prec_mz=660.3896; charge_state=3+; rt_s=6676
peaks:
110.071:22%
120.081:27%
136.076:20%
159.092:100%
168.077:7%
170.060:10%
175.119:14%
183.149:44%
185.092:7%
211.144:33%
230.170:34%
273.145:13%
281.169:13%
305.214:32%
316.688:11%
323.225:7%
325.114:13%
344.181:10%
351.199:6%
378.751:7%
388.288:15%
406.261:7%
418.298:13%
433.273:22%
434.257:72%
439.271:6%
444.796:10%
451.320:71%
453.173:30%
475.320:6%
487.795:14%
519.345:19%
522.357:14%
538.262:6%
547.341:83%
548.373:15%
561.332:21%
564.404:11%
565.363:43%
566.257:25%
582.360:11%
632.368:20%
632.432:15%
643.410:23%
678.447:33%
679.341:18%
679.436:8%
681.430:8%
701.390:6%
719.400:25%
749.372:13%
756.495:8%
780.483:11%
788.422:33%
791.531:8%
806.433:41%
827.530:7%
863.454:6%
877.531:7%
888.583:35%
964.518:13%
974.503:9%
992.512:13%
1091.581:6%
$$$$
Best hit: [+304.2071]-QQASSWVPLLNK[+304.2071]
Posterior probability: 99%
Alternative assignments: none close
Modified residues: a TMTpro tag on the N-terminus and a TMTpro tag on K12; Precursor error: -1.4 ppm; Bonds covered: 11 of 11; Protein match: Secreted frizzled-related protein 1 (SFRP1, Q8N474); Protein positions: 92-103; Taxon: Homo sapiens; Observed mass: 1978.147 Da
Peak labels:
159.092: imm(W)
451.320: y1
565.363: y2
806.433: b5
888.583: y5
788.422: b5-H2O
678.447: y3
305.214: tag ion
719.400: b4
433.273: b1
561.332: b2
632.368: b3
964.518: a6
992.512: b6
444.796: y5^2
974.503: b6-H2O
791.531: y4
701.390: b4-H2O
1091.581: b7

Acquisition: Organism(s): Homo sapiens. Proteins were subjected to digestion with trypsin. The peptide ions were fragmented by HCD; the mass spectrometer was Orbitrap Exploris 480.